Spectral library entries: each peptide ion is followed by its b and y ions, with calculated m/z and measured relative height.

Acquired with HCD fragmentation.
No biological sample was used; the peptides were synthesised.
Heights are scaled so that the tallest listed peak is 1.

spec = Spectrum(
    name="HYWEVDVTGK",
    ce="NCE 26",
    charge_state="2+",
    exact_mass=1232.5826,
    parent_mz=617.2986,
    m_z=[147.113, 204.134, 301.130, 305.182, 404.250, 487.209, 515.735, 519.277, 548.769, 616.251, 618.346, 715.320, 747.388, 830.347, 929.415, 933.468, 1030.463, 1087.484, 1096.531],
    I=[0.07, 0.19, 0.86, 0.20, 0.18, 0.10, 0.02, 0.06, 0.05, 0.07, 0.11, 0.05, 0.16, 0.23, 0.12, 1.00, 0.07, 0.05, 0.47],
    ann=["y1", "y2", "b2", "y3", "y4", "b3", "b8(2+)", "y5", "y9(2+)", "b4", "y6", "b5", "y7", "b6", "b7", "y8", "b8", "b9", "y9"]
)

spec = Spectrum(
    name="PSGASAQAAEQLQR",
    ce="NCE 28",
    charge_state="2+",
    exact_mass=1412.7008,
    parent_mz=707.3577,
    m_z=[175.119, 185.092, 242.114, 303.178, 313.151, 400.183, 471.220, 599.278, 615.315, 658.831, 670.315, 673.363, 741.353, 744.400, 815.437, 943.496, 1014.533, 1101.565, 1172.602, 1229.623, 1316.655],
    I=[0.20, 0.38, 0.16, 0.18, 0.32, 0.18, 0.17, 0.23, 0.10, 0.15, 0.26, 0.19, 0.14, 0.50, 1.00, 0.47, 0.34, 0.38, 0.15, 0.25, 0.25],
    ann=["y1", "b2", "b3", "y2", "b4", "b5", "b6", "b7", "y12(2+)", "y13(2+)", "b8", "y5", "b9", "y6", "y7", "y8", "y9", "y10", "y11", "y12", "y13"]
)

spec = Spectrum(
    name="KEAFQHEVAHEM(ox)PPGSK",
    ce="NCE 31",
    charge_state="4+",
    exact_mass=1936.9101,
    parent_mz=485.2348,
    m_z=[147.113, 234.145, 243.140, 258.145, 371.188, 388.219, 435.709, 436.211, 445.543, 449.708, 485.272, 517.573, 534.761, 537.252, 560.931, 589.291, 597.942, 599.282, 603.946, 632.307, 653.812, 667.812, 727.330, 761.350, 805.375],
    I=[0.05, 0.01, 0.01, 0.01, 0.01, 0.02, 0.01, 0.01, 0.01, 0.01, 1.00, 0.01, 0.02, 0.01, 0.03, 0.02, 0.03, 0.02, 0.03, 0.01, 0.01, 0.02, 0.02, 0.01, 0.01],
    ann=["y1", "y2", "y5(2+)", "b2", "b6(2+)", "y4", "b7(2+)", "b11(3+)", "y12(3+)", "y8(2+)", "y5", "b13(3+)", "y10(2+)", "y14(3+)", "y15(3+)", "b10(2+)", "b16(3+)", "y11(2+)", "y16(3+)", "y6", "b11(2+)", "y12(2+)", "b12(2+)", "y7", "y14(2+)"]
)

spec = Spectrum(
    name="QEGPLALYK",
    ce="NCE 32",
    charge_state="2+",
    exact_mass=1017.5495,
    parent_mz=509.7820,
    m_z=[147.113, 258.108, 310.176, 352.721, 381.231, 423.260, 494.297, 607.381, 704.434, 761.456, 872.451, 890.498],
    I=[0.58, 0.11, 0.90, 0.44, 0.18, 0.58, 0.83, 0.45, 0.26, 1.00, 0.09, 0.11],
    ann=["y1", "b2", "y2", "y6(2+)", "y7(2+)", "y3", "y4", "y5", "y6", "y7", "b8", "y8"]
)

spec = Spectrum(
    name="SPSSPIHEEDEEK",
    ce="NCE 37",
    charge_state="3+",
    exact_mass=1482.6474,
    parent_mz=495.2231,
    m_z=[147.113, 185.092, 203.103, 272.124, 276.155, 353.680, 359.156, 405.198, 456.209, 458.188, 514.730, 520.225, 563.257, 569.293, 606.773, 649.268, 650.289, 698.815, 778.310, 915.369, 1028.453, 1079.464, 1125.506, 1212.538, 1299.570],
    I=[0.56, 0.84, 0.09, 0.26, 0.48, 0.02, 0.03, 0.18, 0.02, 1.00, 0.14, 0.26, 0.77, 0.03, 0.31, 0.30, 0.37, 0.01, 0.62, 0.90, 0.18, 0.01, 0.18, 0.01, 0.02],
    ann=["y1", "b2", "y3(2+)", "b3", "y2", "b7(2+)", "b4", "y3", "b5", "y7(2+)", "y8(2+)", "y4", "y9(2+)", "b6", "y10(2+)", "y5", "y11(2+)", "y12(2+)", "y6", "y7", "y8", "b10", "y9", "y10", "y11"]
)

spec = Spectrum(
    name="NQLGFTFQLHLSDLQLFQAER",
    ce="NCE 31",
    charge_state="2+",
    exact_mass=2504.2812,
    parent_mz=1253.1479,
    m_z=[175.119, 243.109, 304.162, 356.193, 375.199, 413.214, 503.257, 560.283, 650.326, 661.330, 728.881, 763.410, 785.423, 808.399, 849.452, 891.468, 922.986, 936.457, 973.510, 1004.552, 1047.044, 1049.542, 1075.555, 1119.579, 1132.097, 1186.600, 1206.611, 1299.684, 1319.695, 1386.716, 1456.754, 1501.743, 1569.838, 1697.897, 1844.965, 1946.013],
    I=[0.34, 0.67, 0.10, 0.27, 0.21, 0.23, 0.31, 0.13, 0.38, 0.12, 0.04, 0.38, 0.03, 0.07, 0.02, 0.31, 0.13, 0.14, 0.26, 0.76, 0.15, 0.15, 0.41, 0.25, 0.42, 0.32, 1.00, 0.29, 0.71, 0.08, 0.97, 0.14, 0.34, 0.12, 0.07, 0.03],
    ann=["y1", "b2", "y2", "b3", "y3", "b4", "y4", "b5", "y5", "b6", "y12(2+)", "y6", "y13(2+)", "b7", "y14(2+)", "y7", "y15(2+)", "b8", "y16(2+)", "y8", "y17(2+)", "b9", "y18(2+)", "y9", "y19(2+)", "b10", "y10", "b11", "y11", "b12", "y12", "b13", "y13", "y14", "y15", "y16"]
)

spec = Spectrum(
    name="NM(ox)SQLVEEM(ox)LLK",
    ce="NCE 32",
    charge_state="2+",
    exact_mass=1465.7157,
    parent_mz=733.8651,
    m_z=[147.113, 260.197, 262.086, 349.118, 373.281, 477.176, 520.316, 590.260, 649.359, 689.329, 778.401, 877.470, 990.554, 1118.613, 1205.645],
    I=[0.17, 0.13, 1.00, 0.14, 0.10, 0.14, 0.13, 0.14, 0.15, 0.04, 0.51, 0.61, 0.49, 0.17, 0.45],
    ann=["y1", "y2", "b2", "b3", "y3", "b4", "y4", "b5", "y5", "b6", "y6", "y7", "y8", "y9", "y10"]
)

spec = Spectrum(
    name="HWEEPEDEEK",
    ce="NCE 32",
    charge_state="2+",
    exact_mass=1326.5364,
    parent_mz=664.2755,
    m_z=[147.113, 276.155, 324.146, 405.198, 453.188, 520.225, 582.231, 595.746, 746.320, 875.363, 923.353, 1004.405, 1052.396, 1181.438, 1190.485],
    I=[0.71, 0.25, 1.00, 0.24, 0.19, 0.19, 0.51, 0.12, 0.88, 0.31, 0.32, 0.80, 0.32, 0.19, 0.67],
    ann=["y1", "y2", "b2", "y3", "b3", "y4", "b4", "y9(2+)", "y6", "y7", "b7", "y8", "b8", "b9", "y9"]
)

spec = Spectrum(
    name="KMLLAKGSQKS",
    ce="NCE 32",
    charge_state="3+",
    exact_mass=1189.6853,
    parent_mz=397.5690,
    m_z=[106.050, 225.121, 234.145, 260.143, 317.680, 353.198, 362.203, 373.227, 409.740, 449.235, 466.282, 486.311, 506.257, 531.802, 557.348, 634.352, 705.389, 818.473, 931.557],
    I=[0.26, 0.09, 0.47, 0.09, 0.12, 0.12, 0.11, 0.29, 0.18, 0.15, 0.23, 0.21, 1.00, 0.13, 0.21, 0.48, 0.58, 0.45, 0.11],
    ann=["y1", "y4(2+)", "y2", "b2", "y6(2+)", "y7(2+)", "y3", "b3", "y8(2+)", "y4", "y9(2+)", "b4", "y5", "y10(2+)", "b5", "y6", "y7", "y8", "y9"]
)

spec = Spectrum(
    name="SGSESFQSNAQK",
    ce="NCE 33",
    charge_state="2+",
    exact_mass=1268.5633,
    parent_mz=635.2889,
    m_z=[145.061, 147.113, 232.093, 275.171, 346.208, 361.135, 448.167, 460.251, 519.746, 547.283, 595.236, 675.342, 822.410, 909.442, 995.406, 1038.485, 1125.517, 1182.539],
    I=[0.25, 0.22, 0.32, 0.11, 0.16, 0.11, 0.05, 0.18, 0.02, 0.67, 0.02, 0.42, 0.63, 1.00, 0.02, 0.19, 0.08, 0.03],
    ann=["b2", "y1", "b3", "y2", "y3", "b4", "b5", "y4", "y9(2+)", "y5", "b6", "y6", "y7", "y8", "b10", "y9", "y10", "y11"]
)